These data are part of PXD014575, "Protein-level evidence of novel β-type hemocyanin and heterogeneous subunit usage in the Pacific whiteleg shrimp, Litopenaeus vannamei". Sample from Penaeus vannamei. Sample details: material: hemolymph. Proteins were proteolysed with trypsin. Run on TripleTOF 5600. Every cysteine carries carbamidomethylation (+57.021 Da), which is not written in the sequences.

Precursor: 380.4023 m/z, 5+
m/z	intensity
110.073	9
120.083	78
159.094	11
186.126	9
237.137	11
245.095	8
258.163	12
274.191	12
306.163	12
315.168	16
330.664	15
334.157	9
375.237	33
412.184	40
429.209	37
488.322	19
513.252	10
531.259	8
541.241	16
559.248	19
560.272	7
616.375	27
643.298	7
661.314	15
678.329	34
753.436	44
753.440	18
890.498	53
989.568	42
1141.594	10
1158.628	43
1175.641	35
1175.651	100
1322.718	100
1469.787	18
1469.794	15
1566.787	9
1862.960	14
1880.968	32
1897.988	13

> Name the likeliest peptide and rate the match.
KGENFFWVHHQLTVR
Probability correct: 99%

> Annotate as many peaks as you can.
110.073 immonium H | 120.083 immonium F | 159.094 immonium W | 186.126 b2 | 237.137 internal VH | 274.191 y2 | 306.163 internal FW-CO | 315.168 b3 | 334.157 internal FW | 375.237 y3 | 412.184 b4-NH3 | 429.209 b4 | 488.322 y4 | 559.248 b5-NH3 | 560.272 internal WVHH | 616.375 y5 | 753.436 y6 | 890.498 y7 | 989.568 y8 | 1158.628 y9-NH3 | 1175.641 y9 | 1322.718 y10 | 1469.787 y11 | 1566.787 y12-NH3 | 1897.988 prec

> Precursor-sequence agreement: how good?
Against the calculated m/z of 380.4022, the error is +0.2 ppm.

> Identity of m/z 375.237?
At m/z 375.237 the ion is y3, which denotes the last 3 residues (TVR), charge 1+.

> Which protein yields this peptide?
Hemocyanin subunit L2 (C7M84_018733, A0A423SGU8), residues 547 to 561; number of other genes with the same peptide: 17.

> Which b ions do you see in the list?
b2, b3 and b4.